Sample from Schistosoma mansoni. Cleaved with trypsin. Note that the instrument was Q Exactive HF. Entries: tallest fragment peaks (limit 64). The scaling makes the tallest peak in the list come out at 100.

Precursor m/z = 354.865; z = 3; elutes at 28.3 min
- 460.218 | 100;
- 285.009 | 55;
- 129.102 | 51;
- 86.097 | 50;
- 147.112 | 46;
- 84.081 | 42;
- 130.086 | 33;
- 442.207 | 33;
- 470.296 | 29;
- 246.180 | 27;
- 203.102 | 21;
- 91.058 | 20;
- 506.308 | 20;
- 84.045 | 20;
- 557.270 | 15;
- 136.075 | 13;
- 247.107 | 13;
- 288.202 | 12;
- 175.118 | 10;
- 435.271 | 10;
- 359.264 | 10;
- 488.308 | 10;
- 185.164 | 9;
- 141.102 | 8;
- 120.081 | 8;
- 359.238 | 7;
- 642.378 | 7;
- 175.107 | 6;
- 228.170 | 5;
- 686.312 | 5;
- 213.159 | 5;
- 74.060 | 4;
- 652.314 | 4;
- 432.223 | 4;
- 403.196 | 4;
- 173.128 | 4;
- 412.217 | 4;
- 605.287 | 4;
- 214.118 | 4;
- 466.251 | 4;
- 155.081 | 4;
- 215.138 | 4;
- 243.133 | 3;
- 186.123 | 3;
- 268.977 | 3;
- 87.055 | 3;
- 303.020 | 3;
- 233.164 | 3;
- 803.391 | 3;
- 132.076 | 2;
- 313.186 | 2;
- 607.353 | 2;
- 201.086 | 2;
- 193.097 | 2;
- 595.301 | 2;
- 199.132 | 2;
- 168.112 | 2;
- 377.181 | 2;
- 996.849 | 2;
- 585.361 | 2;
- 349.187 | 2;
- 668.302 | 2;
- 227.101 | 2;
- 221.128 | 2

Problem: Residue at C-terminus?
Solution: Lysine (K)

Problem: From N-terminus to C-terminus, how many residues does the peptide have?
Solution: Residue count: 9.

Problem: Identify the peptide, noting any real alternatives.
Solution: EYKGPEIVK, probability 99%

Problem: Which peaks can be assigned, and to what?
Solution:
m/z 74.060: y1²⁺
m/z 84.045: immonium E-H2O
m/z 84.081: immonium K-NH3
m/z 86.097: immonium L/I
m/z 129.102: y1-H2O
m/z 130.086: y1-NH3
m/z 136.075: immonium Y
m/z 147.112: y1
m/z 155.081: int. GP
m/z 185.164: int. IV-CO
m/z 186.123: int. KG
m/z 213.159: int. IV
m/z 215.138: int. EI-CO
m/z 227.101: int. PE
m/z 228.170: y2-H2O
m/z 243.133: int. EI
m/z 246.180: y2
m/z 349.187: precursor-NH3³⁺
m/z 359.264: y3
m/z 403.196: b3-H2O
m/z 412.217: int. KGPE
m/z 460.218: b4-H2O
m/z 470.296: y4-H2O
m/z 488.308: y4
m/z 557.270: b5-H2O
m/z 585.361: y5
m/z 642.378: y6
m/z 686.312: b6-H2O